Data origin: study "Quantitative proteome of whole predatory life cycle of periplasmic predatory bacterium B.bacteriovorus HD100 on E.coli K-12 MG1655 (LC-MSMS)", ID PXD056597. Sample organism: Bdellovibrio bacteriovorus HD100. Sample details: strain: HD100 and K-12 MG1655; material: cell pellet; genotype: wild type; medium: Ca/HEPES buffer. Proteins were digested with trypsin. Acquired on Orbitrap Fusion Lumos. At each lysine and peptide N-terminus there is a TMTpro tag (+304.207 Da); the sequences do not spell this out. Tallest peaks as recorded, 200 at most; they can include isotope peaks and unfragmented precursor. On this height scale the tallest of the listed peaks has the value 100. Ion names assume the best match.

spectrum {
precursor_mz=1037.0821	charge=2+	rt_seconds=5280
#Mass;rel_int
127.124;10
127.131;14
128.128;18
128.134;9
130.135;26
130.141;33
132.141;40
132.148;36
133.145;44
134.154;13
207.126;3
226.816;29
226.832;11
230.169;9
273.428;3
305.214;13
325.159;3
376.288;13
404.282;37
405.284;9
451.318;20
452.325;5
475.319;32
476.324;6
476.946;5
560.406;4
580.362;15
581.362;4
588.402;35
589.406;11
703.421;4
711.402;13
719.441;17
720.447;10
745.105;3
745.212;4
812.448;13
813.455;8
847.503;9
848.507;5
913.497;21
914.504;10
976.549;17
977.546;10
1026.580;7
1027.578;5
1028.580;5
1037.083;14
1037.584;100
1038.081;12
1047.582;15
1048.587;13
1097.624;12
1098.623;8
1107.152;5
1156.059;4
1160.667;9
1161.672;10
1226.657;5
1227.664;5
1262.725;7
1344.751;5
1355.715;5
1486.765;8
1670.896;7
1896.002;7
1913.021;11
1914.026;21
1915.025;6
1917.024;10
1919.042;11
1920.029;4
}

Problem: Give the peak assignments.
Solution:
- y1 +K, 451.318
- y2 +E, 580.362
- y3 +M, 711.402
- y4 +T, 812.448
- y5 +T, 913.497
- y6 +L, 1026.580
- y7 +A, 1097.624
- y8 +E, 1226.657
- b1 +V, 404.282
- b2 +A, 475.319
- b3 +I, 588.402
- b4 +M, 719.441
- b5 +Q, 847.503
- b6 +E, 976.549
- b7 +A, 1047.582
- b8 +L, 1160.667
- b10-H2O, 1344.751
- a1, 376.288
- a3, 560.406
- precursor++, 1037.083
- cleaved tag, 305.214
- reporter, 127.124
- reporter, 127.131
- reporter, 128.128
- reporter, 128.134
- reporter, 130.135
- reporter, 130.141
- reporter, 132.141
- reporter, 132.148
- reporter, 133.145
- reporter, 134.154
- b1 13C, 405.284
- y1 13C, 452.325
- b2 13C, 476.324
- y2 13C, 581.362
- b3 13C, 589.406
- b4 13C, 720.447
- y4 13C, 813.455
- b5 13C, 848.507
- y5 13C, 914.504
- b6 13C, 977.546
- y6 13C, 1027.578
- y6 13C2, 1028.580
- b7 13C, 1048.587
- y7 13C, 1098.623
- b8 13C, 1161.672
- y8 13C, 1227.664

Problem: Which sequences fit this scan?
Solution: VAIMQEALTTMEK [0.99]

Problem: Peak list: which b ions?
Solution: b1, b2, b3, b4, b5, b6, b7 and b8.